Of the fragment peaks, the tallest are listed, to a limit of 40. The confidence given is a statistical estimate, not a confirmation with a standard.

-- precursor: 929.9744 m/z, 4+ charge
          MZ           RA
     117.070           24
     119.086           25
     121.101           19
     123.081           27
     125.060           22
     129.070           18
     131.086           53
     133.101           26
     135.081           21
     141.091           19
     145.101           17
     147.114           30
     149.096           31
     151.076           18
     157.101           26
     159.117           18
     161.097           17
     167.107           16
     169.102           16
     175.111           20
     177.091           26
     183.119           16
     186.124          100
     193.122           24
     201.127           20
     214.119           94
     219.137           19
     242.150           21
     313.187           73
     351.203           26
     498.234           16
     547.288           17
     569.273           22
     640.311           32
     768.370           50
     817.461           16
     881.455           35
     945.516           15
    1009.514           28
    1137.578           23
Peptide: NVVFSPYGVASVLAM[Oxidation]LQLTTGGETQQQIQAAM[Oxidation]GFK
Probability correct: 90%
Modifications: oxidation on M15 and oxidation on M32
Chemical formula: C164H262N42O52S2
Monoisotopic mass: 3715.8590 Da
Mass error: +2.6 ppm
Backbone bonds with an ion: 12 of 34
Protein's organism: Homo sapiens
Observed mass: 3715.868 Da
Order taken from the database: N1-V2, F4-S5, P6-Q25, G33-F34
Annotated peaks:
y1	147.114
a2	186.124
b2	214.119
internal LQ	242.150
b3	313.187
y3	351.203
y4	498.234
b5	547.288
y5	569.273
y6	640.311
y7	768.370
y8-CH4SO	817.461
y8	881.455
y9-CH4SO	945.516
y9	1009.514
y10	1137.578

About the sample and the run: Origin (species): Homo sapiens. The sample: material: integrin adhesion complexes from keratinocytes; time: 72 h culture; extract: DTBP-crosslinked integrin adhesion complex isolation, in-gel trypsin digestion. Protease: trypsin. Data acquired on Q Exactive HF.